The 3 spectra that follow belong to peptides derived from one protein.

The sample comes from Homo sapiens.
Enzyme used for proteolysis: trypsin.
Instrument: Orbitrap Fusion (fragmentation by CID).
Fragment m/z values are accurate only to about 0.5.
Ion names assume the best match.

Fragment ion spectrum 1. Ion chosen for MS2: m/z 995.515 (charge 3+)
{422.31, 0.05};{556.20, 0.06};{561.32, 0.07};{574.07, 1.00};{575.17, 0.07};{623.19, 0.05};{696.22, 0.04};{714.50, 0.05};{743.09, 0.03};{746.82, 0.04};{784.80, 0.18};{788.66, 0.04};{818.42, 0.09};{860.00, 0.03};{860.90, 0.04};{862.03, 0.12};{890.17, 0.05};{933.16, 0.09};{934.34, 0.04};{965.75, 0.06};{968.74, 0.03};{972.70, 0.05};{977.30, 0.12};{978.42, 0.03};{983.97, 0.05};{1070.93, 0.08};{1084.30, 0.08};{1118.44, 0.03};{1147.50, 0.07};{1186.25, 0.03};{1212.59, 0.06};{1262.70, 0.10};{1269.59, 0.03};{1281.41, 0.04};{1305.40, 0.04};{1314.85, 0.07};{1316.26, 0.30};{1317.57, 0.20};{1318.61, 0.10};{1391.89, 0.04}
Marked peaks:
mz,ion
561.32,y3
818.42,y5
1212.59,b19²⁺
1269.59,b20²⁺
1305.40,b21²⁺
714.50,y4-NH3
862.03,y14²⁺ or b12²⁺
1262.70,b8 or y10
Interpretation: (tmt)-K(tmt)EESTAASETTEGSQGDSK(ac)NAK(tmt)
Chance of being right: 99%

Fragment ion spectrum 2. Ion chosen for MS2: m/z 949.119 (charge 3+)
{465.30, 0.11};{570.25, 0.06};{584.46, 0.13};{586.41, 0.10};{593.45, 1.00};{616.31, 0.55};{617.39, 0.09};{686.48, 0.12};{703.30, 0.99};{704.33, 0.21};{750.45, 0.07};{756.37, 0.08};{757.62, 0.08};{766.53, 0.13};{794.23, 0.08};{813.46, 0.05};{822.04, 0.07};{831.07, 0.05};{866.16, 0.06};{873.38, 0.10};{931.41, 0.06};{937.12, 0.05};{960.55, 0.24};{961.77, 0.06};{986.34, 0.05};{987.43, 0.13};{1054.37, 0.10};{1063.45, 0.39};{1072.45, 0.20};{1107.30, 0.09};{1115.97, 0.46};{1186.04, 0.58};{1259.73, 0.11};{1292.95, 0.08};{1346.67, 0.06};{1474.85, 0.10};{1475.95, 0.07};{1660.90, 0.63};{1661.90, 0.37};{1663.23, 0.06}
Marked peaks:
mz,ion
616.31,y5
703.30,y6
873.38,y7
960.55,y8
593.45,y10²⁺
686.48,y12²⁺
750.45,y13²⁺
794.23,y14²⁺
866.16,y16²⁺
586.41,b3
756.37,b5
986.34,b7
1259.73,b10
1346.67,b11
1474.85,b12
766.53,b13²⁺
1660.90,b14
831.07,b14²⁺
987.43,b17²⁺
1072.45,b18²⁺
1115.97,b19²⁺
1292.95,b22²⁺
757.62,b13-H2O²⁺
822.04,b14-H2O²⁺
1063.45,b18-H2O²⁺ or b18-NH3²⁺
617.39,y5 isotope
704.33,y6 isotope
1475.95,b12 isotope
1661.90,b14 isotope
Interpretation: (tmt)-WGLGLDDEGSSQGEPQSK(ac)SPQESR
Chance of being right: 99%

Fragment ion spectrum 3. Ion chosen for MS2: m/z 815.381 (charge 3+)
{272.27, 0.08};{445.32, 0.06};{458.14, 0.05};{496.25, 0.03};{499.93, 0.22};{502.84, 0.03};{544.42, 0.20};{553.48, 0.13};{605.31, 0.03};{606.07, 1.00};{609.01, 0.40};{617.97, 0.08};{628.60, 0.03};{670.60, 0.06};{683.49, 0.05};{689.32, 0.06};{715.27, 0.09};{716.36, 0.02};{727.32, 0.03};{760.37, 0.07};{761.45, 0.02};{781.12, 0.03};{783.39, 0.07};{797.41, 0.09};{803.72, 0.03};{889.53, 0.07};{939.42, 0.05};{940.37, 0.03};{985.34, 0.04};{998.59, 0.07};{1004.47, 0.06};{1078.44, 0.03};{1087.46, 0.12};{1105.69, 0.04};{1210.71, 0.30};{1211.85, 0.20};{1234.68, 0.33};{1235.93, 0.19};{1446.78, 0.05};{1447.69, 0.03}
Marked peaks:
mz,ion
272.27,y2
458.14,y4
998.59,y9
499.93,y9²⁺
1210.71,y11
606.07,y11²⁺
670.60,y12²⁺
689.32,b4
760.37,b5
889.53,b6
1004.47,b7
1105.69,b8
553.48,b8²⁺
1234.68,b9
617.97,b9²⁺
1446.78,b11
544.42,b3-NH3 or b8-H2O²⁺
715.27,y6 or b11-H2O²⁺
1087.46,b18²⁺ or b8-H2O
761.45,b5 isotope
1211.85,y11 isotope
1447.69,b11 isotope
Interpretation: (tmt)-TETQAEDTEPDPGESK(ac)GEPR
Chance of being right: 99%

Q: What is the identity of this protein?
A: CREB-binding protein (CREBBP, Q92793).